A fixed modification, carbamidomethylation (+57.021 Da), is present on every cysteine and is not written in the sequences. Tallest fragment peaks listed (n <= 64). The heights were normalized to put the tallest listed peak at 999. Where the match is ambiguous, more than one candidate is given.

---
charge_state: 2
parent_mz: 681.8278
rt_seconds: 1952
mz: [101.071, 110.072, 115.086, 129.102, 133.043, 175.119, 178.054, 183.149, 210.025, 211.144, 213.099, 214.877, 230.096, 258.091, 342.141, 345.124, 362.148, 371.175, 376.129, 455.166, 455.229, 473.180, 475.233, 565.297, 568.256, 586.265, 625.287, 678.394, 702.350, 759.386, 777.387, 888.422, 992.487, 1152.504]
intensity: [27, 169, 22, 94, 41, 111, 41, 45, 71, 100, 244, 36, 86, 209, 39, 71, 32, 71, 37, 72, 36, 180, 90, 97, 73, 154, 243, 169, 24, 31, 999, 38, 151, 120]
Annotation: {"imm. Q": 101.071, "imm. H": 110.072, "imm. C(cam)": 133.043, "a2+": 183.149, "b2+": 211.144, "y2+": 213.099, "internal PC-CO": 230.096, "internal PC": 258.091, "y3+": 342.141, "internal PCS": 345.124, "b3+": 371.175, "internal CSQ": 376.129, "y4+": 455.229, "internal PCSQ": 473.180, "internal PPQIE": 565.297, "b5-H2O+": 568.256, "b5+": 586.265, "y11++": 625.287, "y7-H2O+": 759.386, "y7+": 777.387, "y8-NH3+": 888.422, "y9+": 992.487, "y10+": 1152.504}
Candidate: IPCSQPPQIEHG
Confidence: high
Runners-up: none close
Mods: only the fixed ones
Monoisotopic mass: 1361.6398 Da
Precursor mass error: +0.9 ppm
Bond coverage: 7 of 11
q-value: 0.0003
Protein match: Complement factor H (CFH, P08603)
Protein positions: 868-879
Organism: Homo sapiens
Cleavage: one end was not made by the enzyme

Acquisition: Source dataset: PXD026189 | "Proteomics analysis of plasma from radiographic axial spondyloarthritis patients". Sample from Homo sapiens. The sample: material: depleted plasma; treatment: adalimumab; clinical group: axial spondyloarthritis, non-responder. The proteins underwent trypsin digestion. Instrument used: Q Exactive HF.